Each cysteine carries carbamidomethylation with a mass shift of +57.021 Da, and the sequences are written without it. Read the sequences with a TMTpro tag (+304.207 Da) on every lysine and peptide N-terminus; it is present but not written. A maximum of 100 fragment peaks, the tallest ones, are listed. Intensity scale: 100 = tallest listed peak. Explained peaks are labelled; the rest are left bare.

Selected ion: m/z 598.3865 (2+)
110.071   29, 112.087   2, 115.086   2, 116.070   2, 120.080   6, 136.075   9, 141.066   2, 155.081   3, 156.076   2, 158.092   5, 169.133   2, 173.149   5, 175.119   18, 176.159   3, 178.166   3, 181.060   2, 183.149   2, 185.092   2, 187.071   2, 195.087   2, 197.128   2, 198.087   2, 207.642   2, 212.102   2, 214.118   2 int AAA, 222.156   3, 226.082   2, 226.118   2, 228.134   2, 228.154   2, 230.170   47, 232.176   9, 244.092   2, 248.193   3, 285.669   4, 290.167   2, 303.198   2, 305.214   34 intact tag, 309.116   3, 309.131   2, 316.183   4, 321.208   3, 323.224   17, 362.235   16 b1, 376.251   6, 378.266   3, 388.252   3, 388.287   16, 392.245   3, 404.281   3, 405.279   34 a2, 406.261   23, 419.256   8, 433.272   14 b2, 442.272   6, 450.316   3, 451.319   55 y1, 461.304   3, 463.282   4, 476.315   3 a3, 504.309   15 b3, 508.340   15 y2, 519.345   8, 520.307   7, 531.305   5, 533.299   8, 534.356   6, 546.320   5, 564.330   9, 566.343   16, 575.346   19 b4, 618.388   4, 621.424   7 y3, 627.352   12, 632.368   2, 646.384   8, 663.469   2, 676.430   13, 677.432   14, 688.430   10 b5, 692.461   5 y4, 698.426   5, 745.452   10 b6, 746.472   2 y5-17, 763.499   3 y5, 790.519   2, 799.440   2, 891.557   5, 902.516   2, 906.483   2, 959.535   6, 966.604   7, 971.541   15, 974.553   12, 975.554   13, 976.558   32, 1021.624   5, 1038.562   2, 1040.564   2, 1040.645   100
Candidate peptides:
  GAAALGK (0.99)
Formula: C41[13C]14H96N10[15N]4O14 | Monoisotopic mass: 1194.7582 Da | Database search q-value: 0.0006 | Species: Mus musculus | Measured neutral mass: 1194.758 Da

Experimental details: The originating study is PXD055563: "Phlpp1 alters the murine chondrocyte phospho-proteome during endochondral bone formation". Sample origin: Mus musculus. Conditions of this sample: material: chondrocytes; extract: total protein (unenriched); fraction: 12. Digest: trypsin. Measurements were performed with Orbitrap Fusion Lumos as the instrument.